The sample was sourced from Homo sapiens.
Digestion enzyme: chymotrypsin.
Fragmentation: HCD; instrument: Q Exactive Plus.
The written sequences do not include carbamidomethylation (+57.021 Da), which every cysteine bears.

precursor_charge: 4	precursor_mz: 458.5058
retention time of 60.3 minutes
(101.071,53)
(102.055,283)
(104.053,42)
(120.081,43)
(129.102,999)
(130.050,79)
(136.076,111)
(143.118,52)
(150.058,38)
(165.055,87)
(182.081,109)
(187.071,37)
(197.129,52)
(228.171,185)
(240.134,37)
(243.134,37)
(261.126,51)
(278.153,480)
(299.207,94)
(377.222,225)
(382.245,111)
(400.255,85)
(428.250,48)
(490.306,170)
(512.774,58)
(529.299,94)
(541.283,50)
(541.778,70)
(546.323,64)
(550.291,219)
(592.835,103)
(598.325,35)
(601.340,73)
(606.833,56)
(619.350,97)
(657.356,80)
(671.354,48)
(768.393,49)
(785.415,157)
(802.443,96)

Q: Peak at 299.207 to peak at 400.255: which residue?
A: They sit 101.048 apart, and that matches threonine (T) (residue mass 101.048).

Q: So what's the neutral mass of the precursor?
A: 1829.994 Da; that is (m/z − 1.00728) times 4.

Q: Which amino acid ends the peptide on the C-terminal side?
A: That is methionine (M).

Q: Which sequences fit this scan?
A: KGITEQQKEGLEIVKM (confident, 99%)

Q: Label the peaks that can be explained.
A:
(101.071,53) [imm(Q)]
(102.055,283) [imm(E)]
(104.053,42) [imm(M)]
(120.081,43) [n/a]
(129.102,999) [n/a]
(130.050,79) [n/a]
(136.076,111) [n/a]
(143.118,52) [n/a]
(150.058,38) [y1]
(165.055,87) [n/a]
(182.081,109) [n/a]
(187.071,37) [internal EG]
(197.129,52) [n/a]
(228.171,185) [internal VK]
(240.134,37) [n/a]
(243.134,37) [internal LE]
(261.126,51) [y2-NH3]
(278.153,480) [y2]
(299.207,94) [b3]
(377.222,225) [y3]
(382.245,111) [b4-H2O]
(400.255,85) [b4]
(428.250,48) [internal KEGL]
(490.306,170) [y4]
(512.774,58) [b9-H2O²⁺]
(529.299,94) [b5]
(541.283,50) [b10-H2O²⁺]
(541.778,70) [b10-NH3²⁺]
(546.323,64) [n/a]
(550.291,219) [b10²⁺]
(592.835,103) [n/a]
(598.325,35) [b11-NH3²⁺]
(601.340,73) [y5-H2O]
(606.833,56) [b11²⁺]
(619.350,97) [y5]
(657.356,80) [b6]
(671.354,48) [b12²⁺]
(768.393,49) [b7-NH3]
(785.415,157) [b7]
(802.443,96) [n/a]

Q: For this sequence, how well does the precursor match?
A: The error is +1.1 ppm, given a calculated m/z of 458.5053.

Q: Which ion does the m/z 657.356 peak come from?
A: m/z 657.356 corresponds to b6, i.e. the first 6 residues (KGITEQ), charge 1+.